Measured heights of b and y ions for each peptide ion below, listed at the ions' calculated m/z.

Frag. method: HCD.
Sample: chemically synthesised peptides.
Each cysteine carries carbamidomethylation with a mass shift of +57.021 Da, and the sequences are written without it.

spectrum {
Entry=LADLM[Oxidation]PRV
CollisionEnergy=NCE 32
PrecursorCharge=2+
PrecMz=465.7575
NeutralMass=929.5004
| mass | Abund | assignment |
| :--- | :--- | :--- |
| 118.086 | 20 | y1 |
| 185.128 | 340 | b2 |
| 274.187 | 10 | y2 |
| 300.155 | 270 | b3 |
| 316.183 | 30 | y5²⁺ |
| 371.240 | 490 | y3 |
| 413.239 | 20 | b4 |
| 518.276 | 260 | y4 |
| 631.360 | 370 | y5 |
| 746.387 | 999 | y6 |
| 817.424 | 719 | y7 |
}

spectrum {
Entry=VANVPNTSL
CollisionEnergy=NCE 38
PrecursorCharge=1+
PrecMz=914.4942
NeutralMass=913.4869
| mass | Abund | assignment |
| :--- | :--- | :--- |
| 132.102 | 20 | y1 |
| 171.113 | 370 | b2 |
| 219.134 | 80 | y2 |
| 285.156 | 999 | b3 |
| 320.182 | 50 | y3 |
| 384.224 | 60 | b4 |
| 434.225 | 40 | y4 |
| 531.277 | 300 | y5 |
| 630.346 | 20 | y6 |
}

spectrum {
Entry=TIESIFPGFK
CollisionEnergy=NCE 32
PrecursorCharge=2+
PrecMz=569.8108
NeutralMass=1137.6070
| mass | Abund | assignment |
| :--- | :--- | :--- |
| 147.113 | 30 | y1 |
| 215.139 | 340 | b2 |
| 294.181 | 40 | y2 |
| 344.182 | 40 | b3 |
| 351.203 | 40 | y3 |
| 431.214 | 20 | b4 |
| 448.255 | 999 | y4 |
| 595.324 | 260 | y5 |
| 708.408 | 60 | y6 |
| 795.440 | 330 | y7 |
| 924.483 | 859 | y8 |
}

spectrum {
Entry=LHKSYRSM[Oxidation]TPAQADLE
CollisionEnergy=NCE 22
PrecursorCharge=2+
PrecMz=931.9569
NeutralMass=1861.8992
| mass | Abund | assignment |
| :--- | :--- | :--- |
| 251.150 | 380 | b2 |
| 379.245 | 120 | b3 |
| 447.209 | 40 | y4 |
| 466.277 | 50 | b4 |
| 575.267 | 50 | y5 |
| 708.856 | 260 | b12²⁺ |
| 743.357 | 250 | y7 |
| 744.375 | 430 | b13²⁺ |
| 785.442 | 90 | b6 |
| 801.888 | 999 | b14²⁺ |
| 806.885 | 390 | y14²⁺ |
| 858.430 | 899 | b15²⁺ |
| 875.415 | 150 | y15²⁺ |
| 1019.509 | 70 | b8 |
| 1120.557 | 160 | b9 |
| 1234.573 | 50 | y11 |
| 1288.647 | 100 | b11 |
| 1416.705 | 40 | b12 |
| 1484.669 | 60 | y13 |
}

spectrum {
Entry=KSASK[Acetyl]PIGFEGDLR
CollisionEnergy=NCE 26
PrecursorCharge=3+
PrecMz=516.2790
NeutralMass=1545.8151
| mass | Abund | assignment |
| :--- | :--- | :--- |
| 175.119 | 60 | y1 |
| 272.658 | 110 | b5²⁺ |
| 288.203 | 140 | y2 |
| 321.184 | 130 | b6²⁺ |
| 368.685 | 80 | y6²⁺ |
| 374.203 | 10 | b4 |
| 377.727 | 60 | b7²⁺ |
| 397.196 | 10 | y7²⁺ |
| 403.230 | 10 | y3 |
| 406.237 | 140 | b8²⁺ |
| 460.251 | 480 | y4 |
| 479.771 | 40 | b9²⁺ |
| 502.264 | 180 | y9²⁺ |
| 544.309 | 789 | b5 |
| 589.294 | 549 | y5 |
| 641.362 | 90 | b6 |
| 736.362 | 310 | y6 |
| 754.446 | 190 | b7 |
| 793.384 | 999 | y7 |
| 811.467 | 310 | b8 |
| 906.468 | 50 | y8 |
| 958.536 | 70 | b9 |
| 1003.521 | 50 | y9 |
}

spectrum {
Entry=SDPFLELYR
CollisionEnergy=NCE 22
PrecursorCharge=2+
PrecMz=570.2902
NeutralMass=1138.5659
| mass | Abund | assignment |
| :--- | :--- | :--- |
| 203.066 | 40 | b2 |
| 300.119 | 10 | b3 |
| 338.182 | 20 | y2 |
| 447.187 | 20 | b4 |
| 451.266 | 20 | y3 |
| 469.261 | 999 | y7²⁺ |
| 526.774 | 20 | y8²⁺ |
| 560.271 | 30 | b5 |
| 580.309 | 70 | y4 |
| 693.393 | 70 | y5 |
| 840.461 | 30 | y6 |
| 937.514 | 70 | y7 |
}

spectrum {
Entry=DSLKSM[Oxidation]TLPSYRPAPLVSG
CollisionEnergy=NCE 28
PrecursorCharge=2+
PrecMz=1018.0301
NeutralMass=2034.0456
| mass | Abund | assignment |
| :--- | :--- | :--- |
| 203.066 | 20 | b2 |
| 316.150 | 30 | b3 |
| 444.245 | 70 | b4 |
| 472.277 | 120 | y5 |
| 495.252 | 20 | b9²⁺ |
| 531.277 | 100 | b5 |
| 640.366 | 70 | y7 |
| 678.313 | 70 | b6 |
| 779.360 | 60 | b7 |
| 782.395 | 20 | b14²⁺ |
| 796.468 | 80 | y8 |
| 860.459 | 240 | y16²⁺ |
| 887.464 | 150 | b16²⁺ |
| 892.444 | 280 | b8 |
| 917.001 | 90 | y17²⁺ |
| 936.998 | 310 | b17²⁺ |
| 959.531 | 40 | y9 |
| 960.517 | 170 | y18²⁺ |
| 980.514 | 110 | b18²⁺ |
| 989.497 | 20 | b9 |
| 1046.563 | 60 | y10 |
| 1143.616 | 999 | y11 |
| 1239.593 | 20 | b11 |
| 1256.700 | 120 | y12 |
| 1357.747 | 90 | y13 |
| 1395.694 | 20 | b12 |
| 1504.783 | 10 | y14 |
| 1591.815 | 30 | y15 |
}

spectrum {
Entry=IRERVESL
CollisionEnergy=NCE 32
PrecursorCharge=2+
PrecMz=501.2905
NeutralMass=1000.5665
| mass | Abund | assignment |
| :--- | :--- | :--- |
| 132.102 | 60 | y1 |
| 219.134 | 90 | y2 |
| 270.192 | 20 | b2 |
| 278.172 | 50 | b4²⁺ |
| 392.227 | 110 | b6²⁺ |
| 399.235 | 20 | b3 |
| 435.743 | 50 | b7²⁺ |
| 444.749 | 999 | y7²⁺ |
| 603.346 | 40 | y5 |
| 732.389 | 90 | y6 |
}

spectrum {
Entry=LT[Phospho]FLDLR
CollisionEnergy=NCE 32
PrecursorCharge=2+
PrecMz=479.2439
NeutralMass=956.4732
| mass | Abund | assignment |
| :--- | :--- | :--- |
| 175.119 | 110 | y1 |
| 288.203 | 999 | y2 |
| 295.105 | 50 | b2 |
| 403.230 | 230 | y3 |
| 516.314 | 350 | y4 |
| 663.382 | 400 | y5 |
}

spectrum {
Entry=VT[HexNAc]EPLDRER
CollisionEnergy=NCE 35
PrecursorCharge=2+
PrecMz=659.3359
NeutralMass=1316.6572
| mass | Abund | assignment |
| :--- | :--- | :--- |
| 175.119 | 440 | y1 |
| 304.162 | 210 | y2 |
| 393.217 | 999 | y6²⁺ |
| 457.738 | 160 | y7²⁺ |
| 460.263 | 869 | y3 |
| 785.426 | 270 | y6 |
| 914.469 | 50 | y7 |
}

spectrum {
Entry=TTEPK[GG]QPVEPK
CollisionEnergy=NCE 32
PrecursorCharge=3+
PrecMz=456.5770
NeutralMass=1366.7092
| mass | Abund | assignment |
| :--- | :--- | :--- |
| 147.113 | 80 | y1 |
| 203.103 | 330 | b2 |
| 244.166 | 959 | y2 |
| 285.168 | 190 | y5²⁺ |
| 332.145 | 50 | b3 |
| 336.172 | 60 | b5²⁺ |
| 373.208 | 120 | y3 |
| 472.277 | 80 | y4 |
| 518.793 | 250 | y8²⁺ |
| 569.329 | 999 | y5 |
| 671.336 | 30 | b5 |
| 697.388 | 50 | y6 |
| 1036.579 | 40 | y8 |
}

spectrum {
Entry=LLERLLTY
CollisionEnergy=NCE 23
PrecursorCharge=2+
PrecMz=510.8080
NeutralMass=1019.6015
| mass | Abund | assignment |
| :--- | :--- | :--- |
| 182.081 | 999 | y1 |
| 227.175 | 270 | b2 |
| 283.129 | 739 | y2 |
| 356.218 | 10 | b3 |
| 369.747 | 50 | b6²⁺ |
| 396.213 | 30 | y3 |
| 420.271 | 230 | b7²⁺ |
| 454.266 | 30 | y7²⁺ |
| 512.319 | 50 | b4 |
| 625.403 | 100 | b5 |
| 665.398 | 60 | y5 |
| 738.487 | 779 | b6 |
| 794.441 | 699 | y6 |
| 839.535 | 649 | b7 |
| 907.525 | 150 | y7 |
}